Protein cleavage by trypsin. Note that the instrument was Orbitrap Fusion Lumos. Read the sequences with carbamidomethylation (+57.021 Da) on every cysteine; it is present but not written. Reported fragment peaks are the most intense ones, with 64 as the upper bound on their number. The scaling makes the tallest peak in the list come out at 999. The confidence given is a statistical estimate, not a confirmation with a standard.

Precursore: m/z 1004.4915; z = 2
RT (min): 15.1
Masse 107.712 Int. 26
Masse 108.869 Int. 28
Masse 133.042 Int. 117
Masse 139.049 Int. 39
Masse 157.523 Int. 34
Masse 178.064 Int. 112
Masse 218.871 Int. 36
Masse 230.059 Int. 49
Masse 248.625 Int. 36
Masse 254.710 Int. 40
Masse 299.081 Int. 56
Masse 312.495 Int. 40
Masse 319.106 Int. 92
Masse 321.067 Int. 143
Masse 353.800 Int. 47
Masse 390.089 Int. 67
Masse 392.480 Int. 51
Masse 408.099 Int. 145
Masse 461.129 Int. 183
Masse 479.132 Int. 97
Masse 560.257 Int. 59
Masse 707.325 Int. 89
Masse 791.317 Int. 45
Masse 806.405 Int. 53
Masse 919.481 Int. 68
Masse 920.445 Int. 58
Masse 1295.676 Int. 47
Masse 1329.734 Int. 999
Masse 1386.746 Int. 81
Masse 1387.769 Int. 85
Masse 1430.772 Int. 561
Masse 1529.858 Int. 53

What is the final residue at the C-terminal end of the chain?
Residue: arginine (R).

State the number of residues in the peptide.
Peptide length = 18 residues.

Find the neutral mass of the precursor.
First m/z − 1.00728, then × 2: 2006.968 Da.

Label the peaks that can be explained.
1329.734 (y12); 1430.772 (y13); 461.129 (b4-H2O); 408.099 (b3); 321.067 (b2); 133.042 (a1); 479.132 (b4); 319.106 (int. CSA); 707.325 (y6); 919.481 (y8); 390.089 (b3-H2O); 560.257 (y5); 1529.858 (y14); 806.405 (y7)

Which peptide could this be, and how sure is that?
CCSAVTPVTILVFCGPAR
Match probability: 0.99
Runners-up: none

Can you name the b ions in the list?
b2, b3 and b4.